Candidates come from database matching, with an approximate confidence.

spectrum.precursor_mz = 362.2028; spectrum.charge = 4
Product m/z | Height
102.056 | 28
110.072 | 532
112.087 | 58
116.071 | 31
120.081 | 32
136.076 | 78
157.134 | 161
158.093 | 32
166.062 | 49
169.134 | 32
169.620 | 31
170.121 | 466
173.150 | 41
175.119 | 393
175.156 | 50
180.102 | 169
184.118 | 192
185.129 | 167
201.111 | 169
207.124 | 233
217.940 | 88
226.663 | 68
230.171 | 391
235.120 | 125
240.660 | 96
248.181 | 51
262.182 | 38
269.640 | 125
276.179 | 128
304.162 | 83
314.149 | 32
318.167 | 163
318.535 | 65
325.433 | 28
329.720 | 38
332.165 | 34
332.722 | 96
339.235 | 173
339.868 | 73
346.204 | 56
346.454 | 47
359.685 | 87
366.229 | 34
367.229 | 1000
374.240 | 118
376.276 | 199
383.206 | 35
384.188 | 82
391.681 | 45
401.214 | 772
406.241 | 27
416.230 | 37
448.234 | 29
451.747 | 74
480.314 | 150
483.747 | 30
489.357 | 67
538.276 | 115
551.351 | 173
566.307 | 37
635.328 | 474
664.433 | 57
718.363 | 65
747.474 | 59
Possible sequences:
#1 [TMT6plex]-HLALM[Oxidation]PHPER [99%]
Mods: a TMT 6/10/11-plex tag on the N-terminus and oxidation on M5; Molecular formula: C61[13C]4H105N18[15N]O16S; Mass error: +0.6 ppm; Bonds covered: 9 of 9; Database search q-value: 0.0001; Source protein: Phosphoribosylformylglycinamidine synthase (Pfas, D4AB17); Taxon: Rattus norvegicus; Stretches of unproven order: none
Assigned peaks: 102.056 = immonium E, 110.072 = immonium H, 112.087 = immonium R-NH3, 157.134 = internal LA-CO, 158.093 = y1-NH3, 175.119 = y1, 184.118 = b1++, 185.129 = internal LA, 201.111 = y3++, 207.124 = internal PH-CO, 230.171 = intact tag, 235.120 = internal PH, 240.660 = b2++, 269.640 = y4++, 276.179 = b3++, 304.162 = y2, 318.167 = y5++, 332.165 = internal ALM[Oxidation], 332.722 = b4++, 339.235 = a1, 346.204 = parent-CH4SO++++, 346.454 = parent-CH4SO++++ M+1, 359.685 = y6-CH4SO++, 367.229 = b1, 383.206 = y3-H2O, 384.188 = y3-NH3, 391.681 = y6++, 401.214 = y3, 406.241 = b5++, 451.747 = y8-CH4SO++, 480.314 = b2, 483.747 = y8++, 538.276 = y4, 551.351 = b3, 635.328 = y5, 664.433 = b4, 718.363 = y6-CH4SO, 747.474 = b5-CH4SO

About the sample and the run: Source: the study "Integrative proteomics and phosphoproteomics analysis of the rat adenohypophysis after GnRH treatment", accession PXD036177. The sample comes from Rattus norvegicus. The sample: material: adenohypophysis; multiplexed conditions: negative control and GnRH (gonadorelin) treated. For digestion, trypsin was used. Acquired on Q Exactive HF with HCD.